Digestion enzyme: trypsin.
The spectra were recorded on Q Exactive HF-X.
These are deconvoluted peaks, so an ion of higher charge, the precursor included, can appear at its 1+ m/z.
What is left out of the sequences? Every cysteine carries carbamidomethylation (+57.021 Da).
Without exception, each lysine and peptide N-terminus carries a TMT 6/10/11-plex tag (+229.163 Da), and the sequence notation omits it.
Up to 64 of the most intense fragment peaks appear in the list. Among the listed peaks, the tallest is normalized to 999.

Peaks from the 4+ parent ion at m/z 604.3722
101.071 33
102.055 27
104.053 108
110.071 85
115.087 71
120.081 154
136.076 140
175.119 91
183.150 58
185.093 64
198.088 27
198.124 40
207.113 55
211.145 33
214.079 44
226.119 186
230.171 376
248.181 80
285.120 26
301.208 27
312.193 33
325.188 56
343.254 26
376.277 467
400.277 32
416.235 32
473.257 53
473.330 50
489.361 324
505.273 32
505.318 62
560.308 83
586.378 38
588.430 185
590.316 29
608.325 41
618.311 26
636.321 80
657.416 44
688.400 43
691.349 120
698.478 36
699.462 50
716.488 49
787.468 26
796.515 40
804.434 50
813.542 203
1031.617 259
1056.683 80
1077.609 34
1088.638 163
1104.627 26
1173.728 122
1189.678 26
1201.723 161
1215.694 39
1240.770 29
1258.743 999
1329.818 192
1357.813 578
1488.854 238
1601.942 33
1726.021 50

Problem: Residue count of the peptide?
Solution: It contains 16 residues.

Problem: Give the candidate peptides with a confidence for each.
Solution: EKLSDGIGVMLPQVLK
Match confidence: 0.99
Competing matches: none close

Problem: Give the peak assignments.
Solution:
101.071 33 immonium Q
102.055 27 immonium E
104.053 108 immonium M
110.071 85 n/a
115.087 71 n/a
120.081 154 n/a
136.076 140 n/a
175.119 91 n/a
183.150 58 internal LP-CO
185.093 64 n/a
198.088 27 n/a
198.124 40 internal PQ-CO
207.113 55 n/a
211.145 33 internal LP
214.079 44 n/a
226.119 186 internal PQ
230.171 376 intact tag
248.181 80 n/a
285.120 26 n/a
301.208 27 n/a
312.193 33 n/a
325.188 56 internal PQV
343.254 26 n/a
376.277 467 y_1
400.277 32 n/a
416.235 32 n/a
473.257 53 n/a
473.330 50 n/a
489.361 324 y_2
505.273 32 n/a
505.318 62 n/a
560.308 83 n/a
586.378 38 n/a
588.430 185 y_3
590.316 29 n/a
608.325 41 n/a
618.311 26 n/a
636.321 80 n/a
657.416 44 n/a
688.400 43 n/a
691.349 120 n/a
698.478 36 y_4-H2O
699.462 50 y_4-NH3
716.488 49 y_4
787.468 26 n/a
796.515 40 y_5-NH3
804.434 50 n/a
813.542 203 y_5
1031.617 259 b_5
1056.683 80 n/a
1077.609 34 n/a
1088.638 163 b_6
1104.627 26 n/a
1173.728 122 a_7
1189.678 26 n/a
1201.723 161 b_7
1215.694 39 n/a
1240.770 29 n/a
1258.743 999 b_8
1329.818 192 a_9
1357.813 578 b_9
1488.854 238 b_10
1601.942 33 b_11
1726.021 50 n/a

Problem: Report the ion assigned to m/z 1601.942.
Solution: m/z: 1601.942 | Ion: b_11 | Description: the first 11 residues (EKLSDGIGVML), charge 1+

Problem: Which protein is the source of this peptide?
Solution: DNA mismatch repair protein Msh6 (MSH6, P52701), residues 645 to 660.